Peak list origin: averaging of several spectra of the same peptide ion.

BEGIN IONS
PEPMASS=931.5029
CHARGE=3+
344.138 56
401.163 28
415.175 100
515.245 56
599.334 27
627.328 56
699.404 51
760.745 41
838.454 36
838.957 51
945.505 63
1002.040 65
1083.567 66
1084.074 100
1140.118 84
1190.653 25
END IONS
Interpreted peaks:
699.404	y7
838.454	y17²⁺
945.505	y19²⁺ +DV
1002.040	y20²⁺ +I
1083.567	y21²⁺ +Y
1140.118	y22²⁺ +L
344.138	b3 +LDD
415.175	b4 +A
627.328	b6 +VL
599.334	a6
401.163	int DDAV
838.957	y17²⁺ M+1
1084.074	y21²⁺ M+1
Top candidate: LDDAVLYIDVVHANAAEGVKPLVGSAR - 0.90
PTMs: none; Calculated mass: 2791.4868 Da; Cleavages seen: 8 of 26

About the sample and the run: The material is from Zea mays. Precursors were fragmented using CID.